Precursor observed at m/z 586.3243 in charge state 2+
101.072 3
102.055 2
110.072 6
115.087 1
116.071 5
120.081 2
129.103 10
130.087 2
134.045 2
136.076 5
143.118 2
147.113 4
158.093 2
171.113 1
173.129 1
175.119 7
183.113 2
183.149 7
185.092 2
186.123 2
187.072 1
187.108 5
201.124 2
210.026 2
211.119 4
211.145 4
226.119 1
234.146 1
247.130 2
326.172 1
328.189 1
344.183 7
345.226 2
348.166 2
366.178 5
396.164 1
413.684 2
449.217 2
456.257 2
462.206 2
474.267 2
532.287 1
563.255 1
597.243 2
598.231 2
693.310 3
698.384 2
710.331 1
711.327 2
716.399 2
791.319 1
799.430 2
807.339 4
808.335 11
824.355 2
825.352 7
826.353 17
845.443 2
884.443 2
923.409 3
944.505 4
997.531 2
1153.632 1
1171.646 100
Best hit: ARVEIEEGLR
Assignment confidence: 90%
Alternative assignments: none
Elemental formula: C49H86N16O17
Precursor mass error: -1.4 ppm
Share of listed intensity explained: 46%
Bond coverage: 7 of 9
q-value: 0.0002
Protein match: Paraflagellar rod component (Tb10.6k15.1510, Q38A81)
Protein's organism: Trypanosoma brucei
Order not shown by the fragments: A1-R2, I5-E6
Fragment annotation:
m/z 102.055: imm. E
m/z 158.093: y1-NH3
m/z 175.119: y1
m/z 211.119: b2-NH3
m/z 345.226: y3
m/z 456.257: b4
m/z 474.267: y4
m/z 698.384: b6
m/z 716.399: y6
m/z 845.443: y7
m/z 884.443: b8
m/z 944.505: y8
m/z 997.531: b9
m/z 1171.646: precursor

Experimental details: Material from Trypanosoma brucei was analysed. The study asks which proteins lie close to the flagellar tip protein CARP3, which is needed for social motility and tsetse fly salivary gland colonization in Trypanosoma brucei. Sample details: material: cells; time: bloodstream form. Digestion enzyme: trypsin. Spectrometer: Q Exactive. Fragment peaks have been charge-reduced to 1+ wherever their charge could be determined.